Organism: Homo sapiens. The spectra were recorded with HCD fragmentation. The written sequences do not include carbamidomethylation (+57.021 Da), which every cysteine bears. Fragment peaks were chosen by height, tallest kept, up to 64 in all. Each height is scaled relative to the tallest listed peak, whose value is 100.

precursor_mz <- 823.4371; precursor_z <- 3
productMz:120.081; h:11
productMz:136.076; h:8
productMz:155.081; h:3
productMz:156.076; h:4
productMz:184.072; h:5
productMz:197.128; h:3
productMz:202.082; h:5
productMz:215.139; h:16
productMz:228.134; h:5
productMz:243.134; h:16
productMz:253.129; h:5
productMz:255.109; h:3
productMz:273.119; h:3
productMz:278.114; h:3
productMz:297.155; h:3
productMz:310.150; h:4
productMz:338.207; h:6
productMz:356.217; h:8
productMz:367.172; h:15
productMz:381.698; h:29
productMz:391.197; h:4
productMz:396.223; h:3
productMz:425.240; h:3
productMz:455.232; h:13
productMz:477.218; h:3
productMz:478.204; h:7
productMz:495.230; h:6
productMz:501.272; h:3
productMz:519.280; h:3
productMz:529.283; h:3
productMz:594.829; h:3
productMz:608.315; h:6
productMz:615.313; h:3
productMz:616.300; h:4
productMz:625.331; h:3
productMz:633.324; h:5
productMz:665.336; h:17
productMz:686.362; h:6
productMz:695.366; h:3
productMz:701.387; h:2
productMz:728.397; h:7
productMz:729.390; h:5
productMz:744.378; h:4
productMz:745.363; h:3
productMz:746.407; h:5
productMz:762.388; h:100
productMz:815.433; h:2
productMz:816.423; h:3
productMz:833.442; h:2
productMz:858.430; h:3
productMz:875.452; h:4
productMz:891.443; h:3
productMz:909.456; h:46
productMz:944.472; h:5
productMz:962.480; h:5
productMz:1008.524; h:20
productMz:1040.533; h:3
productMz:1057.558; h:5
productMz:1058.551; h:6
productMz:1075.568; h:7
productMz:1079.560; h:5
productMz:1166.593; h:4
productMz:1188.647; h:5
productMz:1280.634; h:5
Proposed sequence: EILYNLESLINSAVFPGLQGGPH
Confidence in the match: 99%
Modified residues: none
Calculated mass: 2467.2747 Da
Share of listed intensity explained: 88%
Bond coverage: 21 of 22
Neutral mass: 2467.289 Da
Order not shown by the fragments: E1-I2
Peaks accounted for:
productMz:120.081; h:11; label:immonium F
productMz:136.076; h:8; label:immonium Y
productMz:155.081; h:3; label:int PG
productMz:156.076; h:4; label:y1
productMz:184.072; h:5; label:int NS-18
productMz:197.128; h:3; label:?
productMz:202.082; h:5; label:int NS
productMz:215.139; h:16; label:a2
productMz:228.134; h:5; label:int NL
productMz:243.134; h:16; label:b2
productMz:253.129; h:5; label:y2
productMz:255.109; h:3; label:int NSA-18
productMz:273.119; h:3; label:int NSA
productMz:278.114; h:3; label:int YN
productMz:297.155; h:3; label:?
productMz:310.150; h:4; label:y3
productMz:338.207; h:6; label:b3-18
productMz:356.217; h:8; label:b3
productMz:367.172; h:15; label:y4
productMz:381.698; h:29; label:y8^2
productMz:391.197; h:4; label:int LYN
productMz:396.223; h:3; label:int PGLQ
productMz:425.240; h:3; label:?
productMz:455.232; h:13; label:y9^2
productMz:477.218; h:3; label:?
productMz:478.204; h:7; label:y5-17
productMz:495.230; h:6; label:y5
productMz:501.272; h:3; label:b4-18
productMz:519.280; h:3; label:b4
productMz:529.283; h:3; label:?
productMz:594.829; h:3; label:?
productMz:608.315; h:6; label:y6
productMz:615.313; h:3; label:b5-18
productMz:616.300; h:4; label:b5-17
productMz:625.331; h:3; label:?
productMz:633.324; h:5; label:b5
productMz:665.336; h:17; label:y7
productMz:686.362; h:6; label:?
productMz:695.366; h:3; label:?
productMz:701.387; h:2; label:?
productMz:728.397; h:7; label:b6-18
productMz:729.390; h:5; label:?
productMz:744.378; h:4; label:?
productMz:745.363; h:3; label:y8-17
productMz:746.407; h:5; label:b6
productMz:762.388; h:100; label:y8
productMz:815.433; h:2; label:?
productMz:816.423; h:3; label:?
productMz:833.442; h:2; label:?
productMz:858.430; h:3; label:b7-17
productMz:875.452; h:4; label:b7
productMz:891.443; h:3; label:?
productMz:909.456; h:46; label:y9
productMz:944.472; h:5; label:b8-18
productMz:962.480; h:5; label:b8
productMz:1008.524; h:20; label:y10
productMz:1040.533; h:3; label:?
productMz:1057.558; h:5; label:b9-18
productMz:1058.551; h:6; label:?
productMz:1075.568; h:7; label:b9
productMz:1079.560; h:5; label:y11
productMz:1166.593; h:4; label:y12
productMz:1188.647; h:5; label:b10
productMz:1280.634; h:5; label:y13